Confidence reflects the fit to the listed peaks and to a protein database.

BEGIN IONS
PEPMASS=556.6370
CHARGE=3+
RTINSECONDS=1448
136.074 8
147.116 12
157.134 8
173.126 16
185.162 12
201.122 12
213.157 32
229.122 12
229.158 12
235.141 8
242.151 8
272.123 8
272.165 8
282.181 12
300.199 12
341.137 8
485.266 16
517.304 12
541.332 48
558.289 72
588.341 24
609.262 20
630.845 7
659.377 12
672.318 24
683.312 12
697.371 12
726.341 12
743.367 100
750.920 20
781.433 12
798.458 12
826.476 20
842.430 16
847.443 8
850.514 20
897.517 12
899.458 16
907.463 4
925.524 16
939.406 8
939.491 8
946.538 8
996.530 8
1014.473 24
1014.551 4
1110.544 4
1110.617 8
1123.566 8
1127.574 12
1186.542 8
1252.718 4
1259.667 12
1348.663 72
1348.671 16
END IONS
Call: VSLIQIDGVANPQDAK (high)
Formula: C72H122N20O25 | Matched intensity: 46% | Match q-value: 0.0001 | Precursor neutral mass: 1666.889 Da | Order taken from the database: V1-Q5, P12-A15
Peak annotations:
147.116 y1+
201.122 y2-NH3+
242.151 IQ internal
272.123 DGV internal
282.181 b3-H2O+
541.332 b5+
558.289 y5+
672.318 y6+
726.341 y7-NH3+
743.367 y7+
826.476 b8+
842.430 y8+
899.458 y9+
925.524 b9+
1014.473 y10+
1110.544 y11-NH3+
1110.617 b11+
1127.574 y11+

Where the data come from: Sample conditions: organism: Schwanniomyces etchellsii; strain: CECT 11406; material: yeast cells. Enzyme: trypsin. MS/MS acquired on TripleTOF 6600+.